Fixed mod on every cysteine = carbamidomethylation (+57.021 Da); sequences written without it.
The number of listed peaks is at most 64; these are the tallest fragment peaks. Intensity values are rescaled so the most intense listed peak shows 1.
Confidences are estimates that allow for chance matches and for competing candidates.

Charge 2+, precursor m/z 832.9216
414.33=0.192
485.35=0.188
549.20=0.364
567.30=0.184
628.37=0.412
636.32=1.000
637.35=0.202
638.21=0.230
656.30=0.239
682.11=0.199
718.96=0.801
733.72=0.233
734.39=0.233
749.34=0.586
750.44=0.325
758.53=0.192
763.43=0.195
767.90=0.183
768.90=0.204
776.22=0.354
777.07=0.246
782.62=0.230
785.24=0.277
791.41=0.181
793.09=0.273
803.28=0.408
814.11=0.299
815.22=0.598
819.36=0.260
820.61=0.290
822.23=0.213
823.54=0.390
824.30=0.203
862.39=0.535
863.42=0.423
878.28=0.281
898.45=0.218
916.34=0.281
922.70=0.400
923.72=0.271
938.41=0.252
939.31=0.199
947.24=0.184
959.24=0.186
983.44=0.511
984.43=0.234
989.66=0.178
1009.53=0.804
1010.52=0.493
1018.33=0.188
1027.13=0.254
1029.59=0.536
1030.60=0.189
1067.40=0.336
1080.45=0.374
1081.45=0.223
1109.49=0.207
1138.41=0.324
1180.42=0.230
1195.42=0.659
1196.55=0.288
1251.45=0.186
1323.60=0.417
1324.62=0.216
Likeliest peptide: EVLGADAFLLSSDAEK
Confidence in the match: confident
Other possibilities: n/a
PTMs: none | Elemental formula: C73H117N17O27 | Calculated mass: 1663.8305 Da | Precursor error: -1.1 ppm | Share of listed intensity explained: 50% | Protein: Enoyl reductase (ER) domain-containing protein (KP509_25G051400, A0A8T2RQ47) | Position in protein: 240-255 | Protein's organism: Ceratopteris richardii | Precursor neutral mass: 1663.829 Da
Assigned peaks: {"y(5)": 549.20, "y(6)": 636.32, "y(7)": 749.34, "y(8)": 862.39, "y(9)": 1009.53, "y(10)": 1080.45, "y(11)": 1195.42, "y(13)": 1323.60, "y(14) 2+": 718.96, "b(7)": 656.30, "b(8)": 803.28, "b(9)": 916.34, "b(10)": 1029.59, "b(6)-H2O": 567.30, "b(7)-H2O": 638.21, "b(8)-H2O": 785.24, "b(9)-H2O": 898.45, "prec-H2O 2+": 823.54, "y(6) 13C": 637.35, "y(7) 13C": 750.44, "y(9) 13C": 1010.52, "b(10) 13C": 1030.60, "y(10) 13C": 1081.45, "y(11) 13C": 1196.55, "y(13) 13C": 1324.62}

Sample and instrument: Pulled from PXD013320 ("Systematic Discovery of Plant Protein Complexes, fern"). The sample was taken from Ceratopteris richardii. Conditions of this sample: run type: fraction series; material: frond extract; extract: native extract, size exclusion chromatography. Digestion enzyme: trypsin. The instrument used was Orbitrap Fusion. MS2 resolution: low (0.5 m/z tolerance).